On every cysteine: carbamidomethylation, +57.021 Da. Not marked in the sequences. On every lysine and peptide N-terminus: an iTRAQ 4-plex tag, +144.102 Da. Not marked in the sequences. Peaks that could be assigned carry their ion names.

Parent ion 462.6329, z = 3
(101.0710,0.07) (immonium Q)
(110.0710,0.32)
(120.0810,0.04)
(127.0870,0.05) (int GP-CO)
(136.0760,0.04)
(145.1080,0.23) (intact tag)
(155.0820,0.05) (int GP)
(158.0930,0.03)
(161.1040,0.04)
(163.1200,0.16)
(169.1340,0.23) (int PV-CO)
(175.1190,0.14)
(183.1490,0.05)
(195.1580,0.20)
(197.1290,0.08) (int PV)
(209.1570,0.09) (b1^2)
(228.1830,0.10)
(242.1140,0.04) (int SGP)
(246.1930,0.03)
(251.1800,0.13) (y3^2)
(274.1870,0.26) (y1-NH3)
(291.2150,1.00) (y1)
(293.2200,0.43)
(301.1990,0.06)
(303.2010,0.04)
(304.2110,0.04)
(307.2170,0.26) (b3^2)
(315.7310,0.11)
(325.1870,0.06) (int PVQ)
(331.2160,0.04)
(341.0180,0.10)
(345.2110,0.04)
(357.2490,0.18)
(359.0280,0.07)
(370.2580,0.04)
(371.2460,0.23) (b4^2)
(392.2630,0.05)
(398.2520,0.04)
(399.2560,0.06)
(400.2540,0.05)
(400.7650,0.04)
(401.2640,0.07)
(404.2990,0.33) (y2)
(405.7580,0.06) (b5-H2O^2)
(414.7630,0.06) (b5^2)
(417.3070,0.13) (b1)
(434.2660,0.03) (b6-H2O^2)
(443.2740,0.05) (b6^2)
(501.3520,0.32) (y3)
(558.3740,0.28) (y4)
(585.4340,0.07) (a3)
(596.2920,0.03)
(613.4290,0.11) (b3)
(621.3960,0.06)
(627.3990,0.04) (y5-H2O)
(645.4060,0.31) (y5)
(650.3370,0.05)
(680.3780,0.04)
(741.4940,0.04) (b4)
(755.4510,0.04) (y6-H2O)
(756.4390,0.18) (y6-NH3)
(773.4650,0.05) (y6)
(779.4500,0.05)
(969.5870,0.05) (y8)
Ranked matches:
  KPVQSGPLK, 0.99
Elemental formula: C55[13C]9H112N15[15N]3O15
Mass error: +0.1 ppm
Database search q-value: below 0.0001
Protein's organism: Mus musculus
Observed mass: 1384.877 Da
Order taken from the database: P2-V3

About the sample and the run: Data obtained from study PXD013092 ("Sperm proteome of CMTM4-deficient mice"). The analysed material came from Mus musculus. Recorded for this sample: material: sperm; itraq mix: Cmtm4 knockout and wild type. Protein cleavage by trypsin. The instrument used was Q Exactive.